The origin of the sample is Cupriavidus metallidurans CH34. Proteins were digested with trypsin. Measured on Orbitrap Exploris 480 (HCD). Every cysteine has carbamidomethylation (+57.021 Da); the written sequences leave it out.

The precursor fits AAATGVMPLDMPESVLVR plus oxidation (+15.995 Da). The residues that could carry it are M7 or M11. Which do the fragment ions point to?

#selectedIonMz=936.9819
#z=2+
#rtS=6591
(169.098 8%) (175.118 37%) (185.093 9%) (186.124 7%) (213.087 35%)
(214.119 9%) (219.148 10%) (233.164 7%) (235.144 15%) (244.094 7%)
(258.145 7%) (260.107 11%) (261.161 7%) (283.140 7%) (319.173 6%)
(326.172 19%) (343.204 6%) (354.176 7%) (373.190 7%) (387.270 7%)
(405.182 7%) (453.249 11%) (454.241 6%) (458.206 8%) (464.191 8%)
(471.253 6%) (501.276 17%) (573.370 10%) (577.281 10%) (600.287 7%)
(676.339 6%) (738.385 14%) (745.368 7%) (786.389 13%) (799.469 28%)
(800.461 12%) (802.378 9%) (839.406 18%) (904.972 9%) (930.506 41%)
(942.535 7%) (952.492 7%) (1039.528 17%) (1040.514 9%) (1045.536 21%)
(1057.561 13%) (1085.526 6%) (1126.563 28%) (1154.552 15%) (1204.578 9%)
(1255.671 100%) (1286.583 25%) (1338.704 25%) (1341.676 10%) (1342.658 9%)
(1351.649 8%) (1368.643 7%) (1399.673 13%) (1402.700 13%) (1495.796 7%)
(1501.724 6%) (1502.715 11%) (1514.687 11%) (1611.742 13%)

So it is M7: AAATGVM(+15.99)PLDMPESVLVR. The signal assigned to y8 at 930.506, y9 at 1045.536 and y11 at 1255.671 is compatible with M7 and not with M11.

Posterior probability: 99%
Peaks accounted for:
- y1, 175.118
- a3, 186.124
- b3, 214.119
- internal TGV, 258.145
- internal PLD, 326.172
- b5-H2O, 354.176
- y3, 387.270
- internal TGVM(+15.99), 405.182
- b6-H2O, 453.249
- b6, 471.253
- y5, 573.370
- b7-H2O, 600.287
- y7, 799.469
- y8, 930.506
- y9, 1045.536
- y11, 1255.671
- y12-CH4SO, 1338.704
- y12, 1402.700